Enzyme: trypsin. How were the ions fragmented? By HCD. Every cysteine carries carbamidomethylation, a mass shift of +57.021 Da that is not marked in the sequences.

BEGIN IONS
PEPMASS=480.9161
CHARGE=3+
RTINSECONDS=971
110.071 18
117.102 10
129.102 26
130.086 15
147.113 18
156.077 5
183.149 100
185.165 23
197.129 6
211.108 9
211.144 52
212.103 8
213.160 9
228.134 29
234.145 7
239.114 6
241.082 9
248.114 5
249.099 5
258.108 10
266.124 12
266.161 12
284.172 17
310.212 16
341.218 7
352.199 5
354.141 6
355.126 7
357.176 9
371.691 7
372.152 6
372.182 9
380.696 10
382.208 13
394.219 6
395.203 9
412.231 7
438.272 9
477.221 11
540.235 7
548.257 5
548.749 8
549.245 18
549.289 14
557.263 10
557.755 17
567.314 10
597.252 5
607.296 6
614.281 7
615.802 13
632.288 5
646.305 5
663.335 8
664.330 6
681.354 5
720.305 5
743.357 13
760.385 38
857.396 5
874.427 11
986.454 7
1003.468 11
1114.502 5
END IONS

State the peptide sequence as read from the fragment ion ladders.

From precursor m/z 480.9161 and charge 3+, the neutral mass comes to 1439.726 Da.

y series (read from the C-terminus; start 19.018, water plus a proton):
y1 147.113: +128.095 = K
y2 284.172: +137.059 = H
y3 412.231: +128.059 = Q
y4 549.289: +137.058 = H
y5 663.335: +114.046 = N
y6 760.385: +97.050 = P
y7 874.427: +114.042 = N
y8 1003.468: +129.041 = E
Interval from the last y ion to the full peptide (MH+): 437.27 = residues left unassigned

b series read N-terminus first; origin at a proton (1.007):
b2 211.144: +210.137 = a gap consistent with L/I + P
b3 310.212: +99.068 = V
b4 438.272: +128.060 = Q
b5 567.314: +129.042 = E
b6 681.354: +114.040 = N

From these steps alone: <gap 210.137>VQENPNHQHK.

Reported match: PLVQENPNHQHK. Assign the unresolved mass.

PL accounts for the 210.137 gap (calc. 210.137).
Whole peptide: calculated 1439.727 Da, measured 1439.726.

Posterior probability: 0.99
Peak annotations:
183.149 a2
211.144 b2
760.385 y6
228.134 int VQ
129.102 y1-H2O
185.165 int LV-CO
110.071 immonium H
147.113 y1
284.172 y2
557.755 y9-NH3++
310.212 b3
130.086 y1-NH3
549.289 y4
743.357 y6-NH3
615.802 y10++
266.124 int HQ
266.161 y2-H2O
1003.468 y8
874.427 y7
477.221 int PNHQ
258.108 int QE
557.263 y9-H2O++
380.696 y6++
567.314 b5
395.203 y3-NH3
438.272 b4
357.176 int VQE
372.182 y6-NH3++
213.160 int LV
212.103 int NP
663.335 y5
412.231 y3
614.281 int PNHQH
341.218 int LVQ
372.152 int QEN
394.219 y3-H2O
354.141 int QEN-H2O
664.330 b6-NH3
857.396 y7-NH3
1114.502 y9-NH3
681.354 b6
646.305 y5-NH3